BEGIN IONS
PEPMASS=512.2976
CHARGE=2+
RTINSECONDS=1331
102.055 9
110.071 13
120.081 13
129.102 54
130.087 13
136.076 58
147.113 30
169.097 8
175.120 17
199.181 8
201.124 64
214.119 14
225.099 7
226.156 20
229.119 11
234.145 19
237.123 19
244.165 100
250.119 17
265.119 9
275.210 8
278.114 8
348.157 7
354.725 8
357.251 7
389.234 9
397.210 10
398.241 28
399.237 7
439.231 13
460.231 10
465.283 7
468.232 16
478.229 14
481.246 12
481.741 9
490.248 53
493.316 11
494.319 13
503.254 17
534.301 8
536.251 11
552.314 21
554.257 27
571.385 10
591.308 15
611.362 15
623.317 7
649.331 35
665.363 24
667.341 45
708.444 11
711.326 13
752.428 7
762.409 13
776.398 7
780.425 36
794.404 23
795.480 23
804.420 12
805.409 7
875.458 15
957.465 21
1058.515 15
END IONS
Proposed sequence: DISHTLIPK
ID confidence: very strong, 99%
Theoretical neutral mass: 1022.5760 Da | Protein match: Oxygen sensor histidine kinase NreB (Celly_2030, F0RDU1) | Species: Cellulophaga lytica | Measured neutral mass: 1022.581 Da
Explained peaks:
  110.071 imm(H)
  129.102 y1-H2O+
  130.087 y1-NH3+
  147.113 y1+
  201.124 a2+
  225.099 int. SH
  226.156 y2-H2O+
  229.119 b2+
  244.165 y2+
  354.725 y6++
  357.251 y3+
  389.234 y7-H2O++
  398.241 y7++
  439.231 int. ISHT
  465.283 int. HTLI
  536.251 b5-H2O+
  554.257 b5+
  571.385 y5+
  649.331 b6-H2O+
  667.341 b6+
  708.444 y6+
  752.428 a7+
  762.409 b7-H2O+
  780.425 b7+
  795.480 y7+

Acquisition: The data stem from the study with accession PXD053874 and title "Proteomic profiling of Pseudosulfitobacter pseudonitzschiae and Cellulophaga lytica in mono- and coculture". The study covers Cellulophaga lytica and Pseudosulfitobacter pseudonitzschiae. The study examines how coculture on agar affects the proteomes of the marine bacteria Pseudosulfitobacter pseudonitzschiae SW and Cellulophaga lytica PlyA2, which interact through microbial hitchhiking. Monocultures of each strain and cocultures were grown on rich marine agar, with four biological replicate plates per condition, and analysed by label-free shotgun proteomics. The sample: material: cells from agar colonies; medium: RMAR agar (1.2% agar). Proteolysis was carried out with trypsin. Fragmentation was carried out by HCD, with Orbitrap Exploris 480 as the instrument.